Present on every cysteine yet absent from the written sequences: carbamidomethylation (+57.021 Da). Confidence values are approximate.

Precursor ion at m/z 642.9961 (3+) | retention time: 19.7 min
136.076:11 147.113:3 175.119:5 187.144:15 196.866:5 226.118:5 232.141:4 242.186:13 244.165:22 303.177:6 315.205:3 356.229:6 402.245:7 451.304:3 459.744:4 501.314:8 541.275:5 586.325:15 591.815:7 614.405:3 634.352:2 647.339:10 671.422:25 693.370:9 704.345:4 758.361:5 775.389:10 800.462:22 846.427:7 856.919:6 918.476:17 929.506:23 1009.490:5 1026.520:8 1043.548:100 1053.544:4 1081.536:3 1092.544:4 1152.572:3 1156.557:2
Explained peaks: 136.076 imm(Y), 147.113 y1, 187.144 a2, 244.165 y2, 315.205 y3, 459.744 b9(2+), 541.275 b10(2+), 647.339 y7, 693.370 b7, 758.361 y8-NH3, 775.389 y8, 846.427 y9, 856.919 y17(2+), 918.476 b9, 1009.490 y10, 1053.544 a10, 1081.536 b10, 1152.572 b11
Candidates, best first: {"TLD[Dehydrated]GRPAPQYAQSSSAAPK": "80%"}

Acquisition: The biological source of the sample is Sordaria macrospora. The sample: strain: R19027 (wild type); genotype: wild type; genome: PRJNA391581; material: mycelium; time: 7 days; medium: BMM liquid medium; method: trypsin digestion, pH 8. Proteins were digested with trypsin.